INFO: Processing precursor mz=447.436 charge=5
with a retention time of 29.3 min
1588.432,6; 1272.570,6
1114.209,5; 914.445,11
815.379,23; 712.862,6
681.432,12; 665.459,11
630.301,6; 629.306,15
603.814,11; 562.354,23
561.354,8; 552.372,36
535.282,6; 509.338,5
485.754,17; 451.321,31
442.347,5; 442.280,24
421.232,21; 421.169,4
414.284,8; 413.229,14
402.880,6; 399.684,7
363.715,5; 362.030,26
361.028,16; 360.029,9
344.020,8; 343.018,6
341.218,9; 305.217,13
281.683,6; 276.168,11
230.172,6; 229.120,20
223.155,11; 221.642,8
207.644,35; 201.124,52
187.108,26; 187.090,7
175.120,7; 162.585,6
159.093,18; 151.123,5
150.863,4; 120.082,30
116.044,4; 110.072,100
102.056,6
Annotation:
ion	m/z
y1	175.120
y2	276.168
y3	413.229
y5	629.306
y6	815.379
y7	914.445
b1	442.280
b1^2	221.642
b4^2	363.715
b5^2	421.232
b6^2	485.754
b7^2	535.282
b8^2	603.814
b8^3	402.880
y6-NH3^2	399.684
a1	414.284
imm(E)	102.056
imm(H)	110.072
imm(W)	159.093
intact tag	305.217
Best candidate: [TMTpro]-HLGNDEVHIVWSEHTR
ID confidence: near certain, 99%
Alternative assignments: none
Molecular formula: C92[13C]7H150N28[15N]2O29; Matched intensity: 42%; Bonds covered: 12 of 15; Protein's organism: Mus musculus; Measured neutral mass: 2232.144 Da

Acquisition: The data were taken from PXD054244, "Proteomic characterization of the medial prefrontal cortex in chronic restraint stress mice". The analysed material came from Mus musculus. Proteins were cut into peptides with trypsin. MS used: Orbitrap Fusion Lumos.